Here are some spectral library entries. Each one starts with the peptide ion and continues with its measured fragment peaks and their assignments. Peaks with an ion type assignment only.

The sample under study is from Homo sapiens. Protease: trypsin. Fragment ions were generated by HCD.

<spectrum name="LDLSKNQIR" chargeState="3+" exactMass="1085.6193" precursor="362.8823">
<mz>158.093 175.120 198.125 201.125 216.136 229.120 243.111 288.204 321.192 329.706 364.710 373.222 416.263 420.759 429.764 478.275 478.768 487.279 513.281 530.308 641.380 658.405 727.422 728.410 745.435</mz>
<intensity>2 21 4 100 16 24 2 6 6 20 5 45 13 6 34 11 16 48 8 82 2 31 2 7 69</intensity>
<label>"y_1-NH3" "y_1" "int SK-H2O" "a_2" "int SK" "b_2" "int NQ" "y_2" "y_5-NH3^2" "y_5^2" "y_6-NH3^2" "y_6^2" "y_3" "y_7-H2O^2" "y_7^2" "y_8-H2O^2" "y_8-NH3^2" "y_8^2" "y_4-NH3" "y_4" "y_5-NH3" "y_5" "y_6-H2O" "y_6-NH3" "y_6"</label>
</spectrum>
Estimated probability: 99%

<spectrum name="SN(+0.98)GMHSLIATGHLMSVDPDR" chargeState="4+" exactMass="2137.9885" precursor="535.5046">
<mz>110.072 157.134 175.071 175.119 185.128 203.066 225.101 290.145 302.135 308.118 367.172 387.198 413.161 502.220 649.821 688.327 710.291 728.303 819.368 841.392 912.435 932.463</mz>
<intensity>19 2 10 32 2 14 2 2 3 2 4 100 3 16 3 18 13 15 16 4 4 4</intensity>
<label>"Imm-H" "int IA-CO" "a_2" "y_1" "int IA" "b_2" "int HS" "y_2" "int SVD" "b_6^2" "int ATGH" "y_3" "int GMHS" "y_4" "y_12^2" "y_6" "b_7-H2O" "b_7" "y_7" "b_8" "b_9" "y_8"</label>
</spectrum>
Estimated probability: 99%

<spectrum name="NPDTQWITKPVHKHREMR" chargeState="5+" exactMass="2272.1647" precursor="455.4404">
<mz>101.072 102.055 110.072 159.092 175.119 212.103 306.158 397.219 428.735 432.633 439.918 473.598 497.266 511.297 573.318 595.323 709.893 710.394</mz>
<intensity>10 20 34 30 28 7 17 13 10 9 9 17 10 17 9 100 18 22</intensity>
<label>"Imm-Q" "Imm-E" "Imm-H" "Imm-W" "y_1" "b_2" "y_2" "y_9^3" "y_6^2" "y_17^5" "y_10^3" "y_11^3" "y_7^2" "y_12^3" "y_13^3" "y_9^2" "y_11^2" "y_11^2 iso1"</label>
</spectrum>
Estimated probability: 99%

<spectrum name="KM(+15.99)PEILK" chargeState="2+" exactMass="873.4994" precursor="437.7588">
<mz>129.103 130.087 147.113 212.140 242.187 258.128 259.112 260.197 276.139 340.188 373.282 374.140 405.760 429.245 453.272 485.211 487.222 502.234 502.322 551.320 581.366 598.293 599.378 615.319 664.405 682.416 728.406 746.414</mz>
<intensity>93 40 48 41 5 5 15 23 17 68 21 5 17 14 30 7 9 8 4 6 4 18 100 15 8 36 5 16</intensity>
<label>"y_1-H2O" "y_1-NH3" "y_1" "b_2-CH4SO" "y_2-H2O" "b_2-H2O" "b_2-NH3" "y_2" "b_2" "int PEI" "y_3" "int M(+15.99)PE" "precursor-CH4SO^2" "precursor-NH3^2" "int PEIL" "b_4-NH3" "int M(+15.99)PEI" "b_4" "y_4" "b_5-CH4SO" "y_5-H2O" "b_5-NH3" "y_5" "b_5" "b_6-CH4SO" "y_6-CH4SO" "b_6" "y_6"</label>
</spectrum>
Estimated probability: 99%